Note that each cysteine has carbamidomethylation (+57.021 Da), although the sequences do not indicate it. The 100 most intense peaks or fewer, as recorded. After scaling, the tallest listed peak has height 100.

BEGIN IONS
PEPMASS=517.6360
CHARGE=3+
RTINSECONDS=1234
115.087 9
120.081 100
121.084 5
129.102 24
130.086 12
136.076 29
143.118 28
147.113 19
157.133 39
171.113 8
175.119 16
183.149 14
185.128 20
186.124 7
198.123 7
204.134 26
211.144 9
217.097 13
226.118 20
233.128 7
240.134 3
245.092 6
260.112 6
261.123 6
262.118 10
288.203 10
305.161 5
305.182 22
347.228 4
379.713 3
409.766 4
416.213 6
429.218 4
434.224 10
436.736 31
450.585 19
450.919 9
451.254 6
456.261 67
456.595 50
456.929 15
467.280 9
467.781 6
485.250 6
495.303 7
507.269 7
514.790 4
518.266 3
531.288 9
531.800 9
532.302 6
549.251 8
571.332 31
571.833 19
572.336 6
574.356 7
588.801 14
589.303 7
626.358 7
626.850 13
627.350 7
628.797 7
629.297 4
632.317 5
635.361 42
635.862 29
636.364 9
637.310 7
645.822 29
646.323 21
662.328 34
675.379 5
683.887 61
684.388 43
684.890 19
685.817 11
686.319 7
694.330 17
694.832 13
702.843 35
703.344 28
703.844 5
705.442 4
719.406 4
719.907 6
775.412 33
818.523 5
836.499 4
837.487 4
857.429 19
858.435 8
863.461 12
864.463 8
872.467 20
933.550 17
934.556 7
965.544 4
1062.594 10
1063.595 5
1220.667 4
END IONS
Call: LAPQIRPLLDETGK, probability 99%
Theoretical neutral mass: 1549.8828 Da
Precursor error: +2.2 ppm
Share of listed intensity explained: 51%
Cleavages seen: 13 of 13
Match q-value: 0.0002
Measured neutral mass: 1549.886 Da
Residues whose order the peaks leave open: none
Assigned peaks: 456.26 (y12(3+)), 683.89 (y12(2+)), 456.60 (y12(3+) M+1), 684.39 (y12(2+) M+1), 635.36 (y11(2+)), 157.13 (a2), 662.33 (y6), 775.41 (y7), 436.74 (y8(2+)), 571.33 (y10(2+)), 635.86 (y11(2+) M+1), 204.13 (y2), 129.10 (y1-H2O), 305.18 (y3), 185.13 (b2), 872.47 (y8), 571.83 (y10(2+) M+1), 147.11 (y1), 684.89 (y12(2+) M+2), 456.93 (y12(3+) M+2), 626.85 (y11-NH3(2+)), 130.09 (y1-NH3), 434.22 (y4), 636.36 (y11(2+) M+2), 549.25 (y5), 495.30 (PQIR internal), 186.12 (y2-H2O), 627.35 (y11-NH3(2+) M+1), 626.36 (y11-H2O(2+)), 719.91 (y13(2+) M+1), 416.21 (y4-H2O), 572.34 (y10(2+) M+2), 675.38 (y12-NH3(2+)), 719.41 (y13(2+)), 705.44 (PQIRPL internal), 514.79 (y9(2+))

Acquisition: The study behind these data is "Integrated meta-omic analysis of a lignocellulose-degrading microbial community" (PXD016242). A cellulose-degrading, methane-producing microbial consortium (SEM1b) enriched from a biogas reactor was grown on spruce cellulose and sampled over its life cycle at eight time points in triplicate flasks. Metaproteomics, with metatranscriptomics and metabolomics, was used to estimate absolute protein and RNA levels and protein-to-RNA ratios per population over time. The sample: organism: SEM1b microbial consortium (Ruminiclostridium thermocellum, Coprothermobacter proteolyticus, Methanothermobacter thermautotrophicus and others); material: cells from culture; medium: spruce cellulose medium; time: 13 h. The peptides result from digestion with trypsin. Instrument: Q Exactive, HCD.